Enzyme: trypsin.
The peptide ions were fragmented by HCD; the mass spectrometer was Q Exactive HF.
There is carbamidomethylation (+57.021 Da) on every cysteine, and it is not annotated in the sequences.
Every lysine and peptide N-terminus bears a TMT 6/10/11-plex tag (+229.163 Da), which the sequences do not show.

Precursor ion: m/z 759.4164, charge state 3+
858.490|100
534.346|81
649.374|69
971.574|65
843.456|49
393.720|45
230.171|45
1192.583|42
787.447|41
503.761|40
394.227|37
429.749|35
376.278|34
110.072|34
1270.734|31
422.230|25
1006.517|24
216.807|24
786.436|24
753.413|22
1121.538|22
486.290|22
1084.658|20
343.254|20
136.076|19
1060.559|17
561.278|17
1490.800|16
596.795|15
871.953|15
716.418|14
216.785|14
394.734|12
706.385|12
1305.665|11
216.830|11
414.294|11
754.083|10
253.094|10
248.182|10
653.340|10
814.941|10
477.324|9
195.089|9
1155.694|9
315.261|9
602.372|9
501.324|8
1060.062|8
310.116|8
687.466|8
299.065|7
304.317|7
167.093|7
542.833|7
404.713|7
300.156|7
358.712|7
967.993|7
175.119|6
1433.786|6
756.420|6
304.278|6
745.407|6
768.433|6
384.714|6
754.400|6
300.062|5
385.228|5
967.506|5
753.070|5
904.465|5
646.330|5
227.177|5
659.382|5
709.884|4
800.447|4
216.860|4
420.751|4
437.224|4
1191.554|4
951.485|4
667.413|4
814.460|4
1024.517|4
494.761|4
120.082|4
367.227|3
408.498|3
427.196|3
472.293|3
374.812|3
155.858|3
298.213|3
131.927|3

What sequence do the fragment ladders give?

Converting the precursor at m/z 759.4164 (3+) to neutral mass gives 2275.227 Da.

y-ion ladder, read starting at the C-terminus, from H2O plus a proton (19.018):
y1 376.278: +357.260 = K(+229.16)
y2 477.324: +101.046 = T
y3 534.346: +57.022 = G
y4 649.374: +115.028 = D
y5 786.436: +137.062 = H
y6 843.456: +57.020 = G
y7 1006.517: +163.061 = Y
y8 1121.538: +115.021 = D
y9 1192.583: +71.045 = A
y10 1305.665: +113.082 = L/I
From the final y ion to the whole peptide (MH+): 970.57 = residues not identified by this step

Reading from the N-terminal end, the b series starts at a proton (1.007):
b1 343.254: +342.247 = L/I with the terminal +229.16
b2 414.294: +71.040 = A
b3 501.324: +87.030 = S
b4 602.372: +101.048 = T
b ion 716.418: +114.046 = possibly N, or G + G
b ion 787.447: +71.029 = A
b ion 858.490: +71.043 = A
b ion 971.574: +113.084 = L/I
b ion 1084.658: +113.084 = L/I
b ion 1155.694: +71.036 = A
b ion 1270.734: +115.040 = D
b ion 1433.786: +163.052 = Y
b ion 1490.800: +57.014 = G

The steps fix LAST[114.046 Da]AALLADYGHDGTK, where a mass stands for residues that they leave open. Leu and Ile weigh the same, so both are written L.

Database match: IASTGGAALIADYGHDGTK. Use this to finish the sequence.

GG accounts for the 114.046 gap (calc. 114.043).
The peptide's calculated mass is 2275.221 Da.

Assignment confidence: 0.99
Peak labels: 376.278 -> y1 | 477.324 -> y2 | 534.346 -> y3 | 649.374 -> y4 | 786.436 -> y5 | 393.720 -> y5(2+) | 843.456 -> y6 | 422.230 -> y6(2+) | 1006.517 -> y7 | 503.761 -> y7(2+) | 1121.538 -> y8 | 561.278 -> y8(2+) | 1192.583 -> y9 | 596.795 -> y9(2+) | 1305.665 -> y10 | 653.340 -> y10(2+) | 709.884 -> y11(2+) | 967.506 -> y18(2+) | 343.254 -> b1 | 414.294 -> b2 | 501.324 -> b3 | 602.372 -> b4 | 716.418 -> b6 | 787.447 -> b7 | 858.490 -> b8 | 971.574 -> b9 | 1084.658 -> b10 | 1155.694 -> b11 | 1270.734 -> b12 | 1433.786 -> b13 | 1490.800 -> b14 | 871.953 -> b16(2+) | 384.714 -> y5-H2O(2+) | 494.761 -> y7-H2O(2+) | 315.261 -> a1 | 753.413 -> p-H2O(3+) | 167.093 -> internal GH-CO | 195.089 -> internal GH | 227.177 -> internal LI | 253.094 -> internal HD | 298.213 -> internal ALI | 300.156 -> internal IAD | 310.116 -> internal GHD | 110.072 -> imm H | 136.076 -> imm Y | 230.171 -> cleaved tag